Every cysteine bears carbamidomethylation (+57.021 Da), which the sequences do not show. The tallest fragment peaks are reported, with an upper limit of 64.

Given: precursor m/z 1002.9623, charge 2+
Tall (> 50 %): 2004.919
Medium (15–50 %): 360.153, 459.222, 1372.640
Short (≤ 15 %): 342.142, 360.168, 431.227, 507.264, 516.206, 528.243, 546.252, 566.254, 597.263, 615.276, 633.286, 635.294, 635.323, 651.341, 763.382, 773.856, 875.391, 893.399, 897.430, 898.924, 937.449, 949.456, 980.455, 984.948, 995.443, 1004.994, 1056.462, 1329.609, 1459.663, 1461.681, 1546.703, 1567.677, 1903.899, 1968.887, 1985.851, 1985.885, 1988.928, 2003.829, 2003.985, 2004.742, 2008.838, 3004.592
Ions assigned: 2004.919 prec | 1372.640 y10 | 459.222 b4 | 360.153 b3 | 615.276 b6-H2O | 546.252 b5 | 949.456 y7 | 763.382 y6 | 1546.703 y12 | 633.286 b6 | 431.227 a4 | 1459.663 y11 | 635.323 y5 | 507.264 y4 | 528.243 b5-H2O | 1056.462 b9 | 893.399 b8 | 342.142 b3-H2O | 875.391 b8-H2O | 773.856 y12++
Likeliest peptide: DPFVSSPYYWQQGQFR
Confidence: 99%
PTMs: none | Formula: C95H125N23O26 | Calculated mass: 2003.9166 Da | Precursor mass error: -3.3 ppm | Bond coverage: 9 of 15 | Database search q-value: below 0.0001 | Source protein: Complement factor H (LOC110524788, A0A8C7PFF8) | Location: 373-388

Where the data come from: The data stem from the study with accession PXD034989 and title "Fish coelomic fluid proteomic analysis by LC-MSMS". Digestion enzyme: trypsin. The instrument used was timsTOF Pro.